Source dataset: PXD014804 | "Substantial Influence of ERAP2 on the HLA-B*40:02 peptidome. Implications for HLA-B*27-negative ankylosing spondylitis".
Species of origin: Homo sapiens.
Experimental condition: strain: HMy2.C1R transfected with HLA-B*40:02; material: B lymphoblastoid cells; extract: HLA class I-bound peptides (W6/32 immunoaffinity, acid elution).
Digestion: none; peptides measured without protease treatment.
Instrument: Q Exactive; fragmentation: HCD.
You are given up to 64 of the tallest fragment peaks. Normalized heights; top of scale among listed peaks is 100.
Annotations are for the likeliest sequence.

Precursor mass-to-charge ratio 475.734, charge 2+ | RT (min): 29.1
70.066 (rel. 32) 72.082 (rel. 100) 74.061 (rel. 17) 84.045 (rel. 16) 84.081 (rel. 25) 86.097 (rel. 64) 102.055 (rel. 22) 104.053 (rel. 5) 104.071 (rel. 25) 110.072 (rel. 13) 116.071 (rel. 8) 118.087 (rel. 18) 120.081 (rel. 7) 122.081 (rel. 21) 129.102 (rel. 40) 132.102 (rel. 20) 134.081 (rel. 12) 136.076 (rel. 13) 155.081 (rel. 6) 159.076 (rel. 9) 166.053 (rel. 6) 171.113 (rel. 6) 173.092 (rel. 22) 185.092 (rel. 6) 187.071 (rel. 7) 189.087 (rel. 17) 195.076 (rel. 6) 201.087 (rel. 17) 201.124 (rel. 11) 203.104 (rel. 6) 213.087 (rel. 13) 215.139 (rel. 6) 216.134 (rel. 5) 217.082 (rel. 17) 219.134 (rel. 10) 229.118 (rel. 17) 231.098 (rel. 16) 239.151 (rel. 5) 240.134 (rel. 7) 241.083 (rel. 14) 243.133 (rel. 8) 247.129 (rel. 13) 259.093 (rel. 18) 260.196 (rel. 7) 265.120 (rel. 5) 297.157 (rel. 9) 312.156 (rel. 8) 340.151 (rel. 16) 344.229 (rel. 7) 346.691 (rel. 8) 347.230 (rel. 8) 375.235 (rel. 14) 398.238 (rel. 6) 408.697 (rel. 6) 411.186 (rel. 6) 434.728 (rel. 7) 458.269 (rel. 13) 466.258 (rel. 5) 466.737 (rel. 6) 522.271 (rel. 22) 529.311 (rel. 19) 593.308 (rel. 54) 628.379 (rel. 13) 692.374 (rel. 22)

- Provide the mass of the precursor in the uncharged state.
  949.453 Da. Working: subtract the proton mass 1.00728 from the m/z, then multiply by 2.

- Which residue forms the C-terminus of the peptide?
  Valine, V.

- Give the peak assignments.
  y1 118.087
y2 219.134
y3 375.235
y4 522.271
y5 593.308
y5^2 297.157
y6 692.374
y6^2 346.691
b2 259.093
y2-H2O 201.124
y5-CH4SO 529.311
y6-CH4SO 628.379
b2-H2O 241.083
b3-H2O 340.151
b4-H2O 411.186
a1 102.055
a2 231.098
immonium V 72.082
immonium T 74.061
immonium E-H2O 84.045
immonium M 104.053

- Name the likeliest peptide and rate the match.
  EEVAM[+15.9949]RTV, probability 99%

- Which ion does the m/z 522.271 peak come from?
  You are looking at y4 at m/z 522.271, which corresponds to the last 4 residues (MRTV), charge 1+.

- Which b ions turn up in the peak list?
  b2.

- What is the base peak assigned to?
  The peak at m/z 72.082 belongs to immonium V, i.e. the immonium ion of valine.

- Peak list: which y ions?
  y1, y2, y3, y4, y5 and y6.